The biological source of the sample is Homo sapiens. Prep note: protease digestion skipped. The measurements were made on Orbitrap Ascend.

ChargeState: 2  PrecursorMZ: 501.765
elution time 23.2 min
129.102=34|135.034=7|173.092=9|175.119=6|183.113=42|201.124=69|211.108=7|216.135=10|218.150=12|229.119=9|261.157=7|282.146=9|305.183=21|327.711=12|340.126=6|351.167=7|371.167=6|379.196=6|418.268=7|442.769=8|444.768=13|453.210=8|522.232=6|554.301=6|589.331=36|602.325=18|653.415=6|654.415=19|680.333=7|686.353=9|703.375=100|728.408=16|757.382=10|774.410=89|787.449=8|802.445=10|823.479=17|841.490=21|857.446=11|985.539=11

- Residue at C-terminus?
  The residue is alanine (A).

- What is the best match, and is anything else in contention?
  EVANGNLSKA
Estimated confidence: 99%

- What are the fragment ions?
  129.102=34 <?>|135.034=7 <?>|173.092=9 <?>|175.119=6 <?>|183.113=42 <?>|201.124=69 <a2>|211.108=7 <b2-H2O>|216.135=10 <internal-SK>|218.150=12 <y2>|229.119=9 <b2>|261.157=7 <?>|282.146=9 <b3-H2O>|305.183=21 <y3>|327.711=12 <?>|340.126=6 <?>|351.167=7 <?>|371.167=6 <?>|379.196=6 <y8-NH3^2+>|418.268=7 <y4>|442.769=8 <?>|444.768=13 <?>|453.210=8 <b5-H2O>|522.232=6 <?>|554.301=6 <?>|589.331=36 <y6>|602.325=18 <?>|653.415=6 <?>|654.415=19 <?>|680.333=7 <b7-H2O>|686.353=9 <y7-NH3>|703.375=100 <y7>|728.408=16 <?>|757.382=10 <y8-NH3>|774.410=89 <y8>|787.449=8 <?>|802.445=10 <?>|823.479=17 <?>|841.490=21 <?>|857.446=11 <?>|985.539=11 <?>